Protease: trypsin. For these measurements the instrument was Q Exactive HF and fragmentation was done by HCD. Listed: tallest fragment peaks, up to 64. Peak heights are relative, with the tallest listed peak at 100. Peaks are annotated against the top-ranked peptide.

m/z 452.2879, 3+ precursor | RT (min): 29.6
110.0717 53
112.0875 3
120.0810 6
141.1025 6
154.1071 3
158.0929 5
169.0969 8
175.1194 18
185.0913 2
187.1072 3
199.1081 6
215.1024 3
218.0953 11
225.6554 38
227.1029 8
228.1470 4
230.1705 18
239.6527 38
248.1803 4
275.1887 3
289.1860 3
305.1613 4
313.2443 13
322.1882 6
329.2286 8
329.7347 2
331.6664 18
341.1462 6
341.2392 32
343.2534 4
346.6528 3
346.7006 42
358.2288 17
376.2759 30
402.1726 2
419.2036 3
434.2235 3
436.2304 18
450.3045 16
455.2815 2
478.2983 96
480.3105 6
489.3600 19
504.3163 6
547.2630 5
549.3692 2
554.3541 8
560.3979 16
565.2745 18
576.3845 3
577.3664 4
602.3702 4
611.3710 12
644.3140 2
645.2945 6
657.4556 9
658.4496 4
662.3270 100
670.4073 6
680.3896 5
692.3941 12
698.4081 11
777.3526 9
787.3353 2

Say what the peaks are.
376.2759 [y1 +K(tmt)] | 489.3600 [y2 +L] | 560.3979 [y3 +A] | 657.4556 [y4 +P] | 329.2286 [y4²⁺] | 358.2288 [b2 +(tmt)-GA] | 455.2815 [b3 +P] | 554.3541 [b4 +V] | 611.3710 [b5 +G] | 698.4081 [b6 +S] | 680.3896 [b6-H2O] | 670.4073 [a6] | 230.1705 [whole tag]

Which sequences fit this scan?
(tmt)-GAPVGSPALK(tmt)
Confidence: 99%
Likely also present: (tmt)-LHVDPENFR (3+, m/z 452.58): 175.1194 [y1] | 322.1882 [y2] | 436.2304 [y3] | 480.3105 [b2] | 565.2745 [y4] | 662.3270 [y5] | 777.3526 [y6]